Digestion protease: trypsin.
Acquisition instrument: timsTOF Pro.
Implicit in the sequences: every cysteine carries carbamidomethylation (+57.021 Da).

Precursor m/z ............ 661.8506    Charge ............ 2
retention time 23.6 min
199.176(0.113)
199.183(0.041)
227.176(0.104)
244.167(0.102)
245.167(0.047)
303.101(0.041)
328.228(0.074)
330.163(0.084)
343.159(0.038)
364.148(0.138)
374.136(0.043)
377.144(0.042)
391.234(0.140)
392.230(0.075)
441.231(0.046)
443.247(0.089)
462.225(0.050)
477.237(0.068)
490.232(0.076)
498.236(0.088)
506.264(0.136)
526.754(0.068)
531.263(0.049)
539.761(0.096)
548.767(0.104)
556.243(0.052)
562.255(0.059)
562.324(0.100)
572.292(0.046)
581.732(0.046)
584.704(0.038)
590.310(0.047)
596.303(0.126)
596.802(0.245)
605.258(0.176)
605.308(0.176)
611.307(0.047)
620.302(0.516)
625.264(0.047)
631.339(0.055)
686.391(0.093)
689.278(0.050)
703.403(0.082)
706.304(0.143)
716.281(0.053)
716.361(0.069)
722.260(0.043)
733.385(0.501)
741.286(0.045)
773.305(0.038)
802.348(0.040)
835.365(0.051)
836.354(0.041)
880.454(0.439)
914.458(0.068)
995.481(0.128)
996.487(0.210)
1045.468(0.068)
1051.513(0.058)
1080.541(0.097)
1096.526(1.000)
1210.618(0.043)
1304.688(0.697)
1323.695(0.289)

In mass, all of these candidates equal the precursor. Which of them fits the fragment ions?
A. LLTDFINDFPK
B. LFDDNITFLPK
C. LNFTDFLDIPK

Result: A, LLTDFINDFPK. Ion matches (b and y): 16 for A, 3 for B and 2 for C.

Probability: 99%
Explained peaks: 244.167 = y2 +PK; 391.234 = y3 +F; 506.264 = y4 +D; 620.302 = y5 +N; 733.385 = y6 +I; 880.454 = y7 +F; 995.481 = y8 +D; 498.236 = y8++; 1096.526 = y9 +T; 548.767 = y9++; 605.308 = y10++ +L; 227.176 = b2 +LL; 328.228 = b3 +T; 443.247 = b4 +D; 590.310 = b5 +F; 703.403 = b6 +I; 716.361 = y6-NH3; 539.761 = y9-H2O++; 596.303 = y10-H2O++; 596.802 = y10-NH3++; 914.458 = b8-H2O; 199.183 = a2; 562.324 = a5; 330.163 = LTD internal; 343.159 = IND internal; 364.148 = TDF internal; 377.144 = NDF internal; 477.237 = LTDF internal; 490.232 = DFIN internal